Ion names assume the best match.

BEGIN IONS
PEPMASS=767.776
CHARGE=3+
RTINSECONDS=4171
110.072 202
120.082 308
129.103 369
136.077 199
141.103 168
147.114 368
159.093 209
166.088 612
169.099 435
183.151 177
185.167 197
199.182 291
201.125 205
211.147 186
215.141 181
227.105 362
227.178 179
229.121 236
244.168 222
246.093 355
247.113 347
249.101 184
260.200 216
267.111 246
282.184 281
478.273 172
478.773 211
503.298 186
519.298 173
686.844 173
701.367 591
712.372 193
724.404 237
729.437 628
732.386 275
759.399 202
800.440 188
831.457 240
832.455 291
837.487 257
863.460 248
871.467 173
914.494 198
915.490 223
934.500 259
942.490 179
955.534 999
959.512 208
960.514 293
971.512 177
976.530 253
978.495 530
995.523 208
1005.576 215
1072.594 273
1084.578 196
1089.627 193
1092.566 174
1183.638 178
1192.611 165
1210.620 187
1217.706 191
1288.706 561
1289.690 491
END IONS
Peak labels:
147.114 y1
244.168 y2
519.298 y5
729.437 y7
955.534 y9
478.273 y9(2+)
1084.578 y10
1183.638 y11
169.099 b2
282.184 b3
1005.576 b9
503.298 b9(2+)
129.103 y1-H2O
141.103 a2
724.404 internal-PQKQEI
120.082 imm F
Top hit: APIPQKQEILVEPEPLFGAPK
Confidence: 0.99
Mods: none
Molecular formula: C108H173N25O30
Monoisotopic mass: 2300.2780 Da
Share of listed intensity explained: 29%
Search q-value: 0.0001
Protein match: UBX domain-containing protein 7 (UBXN7, O94888)
Organism: Homo sapiens

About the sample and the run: The sample material stems from Homo sapiens. Conditions of this sample: strain: A375; material: cell lysate; treatment: RNA pulldown bait PURPL RNA; extract: RNA pulldown, in-gel trypsin digest. For digestion, trypsin was used. Instrument: Orbitrap Fusion, HCD.